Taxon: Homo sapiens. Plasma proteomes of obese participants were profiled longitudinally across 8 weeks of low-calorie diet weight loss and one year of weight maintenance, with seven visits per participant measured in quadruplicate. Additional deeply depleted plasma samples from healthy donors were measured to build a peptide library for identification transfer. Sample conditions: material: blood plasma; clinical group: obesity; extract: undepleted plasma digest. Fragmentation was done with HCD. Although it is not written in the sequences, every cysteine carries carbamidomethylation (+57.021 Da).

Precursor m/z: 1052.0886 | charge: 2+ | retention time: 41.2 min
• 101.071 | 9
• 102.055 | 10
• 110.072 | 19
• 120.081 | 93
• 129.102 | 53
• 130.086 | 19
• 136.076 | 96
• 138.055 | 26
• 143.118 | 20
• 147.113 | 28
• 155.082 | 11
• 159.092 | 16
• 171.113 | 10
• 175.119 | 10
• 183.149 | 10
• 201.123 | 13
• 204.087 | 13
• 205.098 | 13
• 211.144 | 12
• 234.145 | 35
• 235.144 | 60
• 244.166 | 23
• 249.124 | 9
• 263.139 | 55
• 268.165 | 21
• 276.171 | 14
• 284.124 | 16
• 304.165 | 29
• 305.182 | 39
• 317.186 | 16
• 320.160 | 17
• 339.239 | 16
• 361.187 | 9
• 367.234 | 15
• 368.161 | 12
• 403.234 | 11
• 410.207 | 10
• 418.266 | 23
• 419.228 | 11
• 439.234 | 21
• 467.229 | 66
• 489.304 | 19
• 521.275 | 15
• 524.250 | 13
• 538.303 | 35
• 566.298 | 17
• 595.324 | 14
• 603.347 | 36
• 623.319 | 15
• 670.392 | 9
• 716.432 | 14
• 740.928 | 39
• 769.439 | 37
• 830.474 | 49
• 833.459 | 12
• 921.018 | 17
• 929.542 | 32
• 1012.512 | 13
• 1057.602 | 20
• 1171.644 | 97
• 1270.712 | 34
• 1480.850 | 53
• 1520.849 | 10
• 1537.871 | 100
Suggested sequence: YVFGVGPLVNQVNINALASK
Confidence in the match: 99%
Alternative assignments: none
Mods: none | Chemical formula: C97H155N25O27 | Error: +4.9 ppm | Source protein: Complement factor B (CFB, P00751) | Taxon: Homo sapiens | Measured neutral mass: 2102.163 Da | Order not fixed by the main ion series: Y1-V2, P7-L8
Explained peaks:
• 101.071 | 9 = imm Q
• 102.055 | 10 = unknown
• 110.072 | 19 = unknown
• 120.081 | 93 = imm F
• 129.102 | 53 = y1-H2O
• 130.086 | 19 = y1-NH3
• 136.076 | 96 = imm Y
• 138.055 | 26 = unknown
• 143.118 | 20 = unknown
• 147.113 | 28 = y1
• 155.082 | 11 = internal GP
• 159.092 | 16 = unknown
• 171.113 | 10 = unknown
• 175.119 | 10 = unknown
• 183.149 | 10 = internal PL-CO
• 201.123 | 13 = unknown
• 204.087 | 13 = unknown
• 205.098 | 13 = internal FG
• 211.144 | 12 = internal PL
• 234.145 | 35 = y2
• 235.144 | 60 = a2
• 244.166 | 23 = unknown
• 249.124 | 9 = unknown
• 263.139 | 55 = b2
• 268.165 | 21 = internal GPL
• 276.171 | 14 = unknown
• 284.124 | 16 = unknown
• 304.165 | 29 = internal VFG
• 305.182 | 39 = y3
• 317.186 | 16 = unknown
• 320.160 | 17 = unknown
• 339.239 | 16 = unknown
• 361.187 | 9 = internal FGVG
• 367.234 | 15 = internal VGPL
• 368.161 | 12 = unknown
• 403.234 | 11 = internal VFGV
• 410.207 | 10 = b3
• 418.266 | 23 = y4
• 419.228 | 11 = unknown
• 439.234 | 21 = a4
• 467.229 | 66 = b4
• 489.304 | 19 = y5
• 521.275 | 15 = unknown
• 524.250 | 13 = unknown
• 538.303 | 35 = a5
• 566.298 | 17 = b5
• 595.324 | 14 = a6
• 603.347 | 36 = y6
• 623.319 | 15 = b6
• 670.392 | 9 = unknown
• 716.432 | 14 = y7
• 740.928 | 39 = y14^2
• 769.439 | 37 = y15^2
• 830.474 | 49 = y8
• 833.459 | 12 = b8
• 921.018 | 17 = y18^2
• 929.542 | 32 = y9
• 1012.512 | 13 = unknown
• 1057.602 | 20 = y10
• 1171.644 | 97 = y11
• 1270.712 | 34 = y12
• 1480.850 | 53 = y14
• 1520.849 | 10 = y15-NH3
• 1537.871 | 100 = y15